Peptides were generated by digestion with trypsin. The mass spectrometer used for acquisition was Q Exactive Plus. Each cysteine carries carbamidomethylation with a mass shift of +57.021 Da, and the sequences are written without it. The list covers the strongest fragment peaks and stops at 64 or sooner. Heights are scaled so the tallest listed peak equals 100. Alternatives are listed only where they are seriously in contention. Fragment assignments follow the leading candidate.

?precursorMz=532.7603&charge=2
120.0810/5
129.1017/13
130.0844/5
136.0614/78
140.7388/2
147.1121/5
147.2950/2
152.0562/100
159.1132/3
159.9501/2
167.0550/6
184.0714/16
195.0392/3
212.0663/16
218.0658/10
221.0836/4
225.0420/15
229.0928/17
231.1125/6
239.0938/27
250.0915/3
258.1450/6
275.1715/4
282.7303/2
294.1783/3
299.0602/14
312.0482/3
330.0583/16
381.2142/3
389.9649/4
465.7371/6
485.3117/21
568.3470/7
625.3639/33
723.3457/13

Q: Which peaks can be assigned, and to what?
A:
147.1121 → y1
275.1715 → y2
485.3117 → y4
723.3457 → y6
229.0928 → b2
129.1017 → y1-H2O
130.0844 → y1-NH3
258.1450 → y2-NH3
568.3470 → y5-H3PO4
625.3639 → y6-H3PO4
212.0663 → b2-NH3

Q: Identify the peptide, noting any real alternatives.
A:
  NNLGT[Phospho]PLQK 99%

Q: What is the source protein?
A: G patch domain-containing protein 8 (GPATCH8, Q9UKJ3), residues 289 to 297.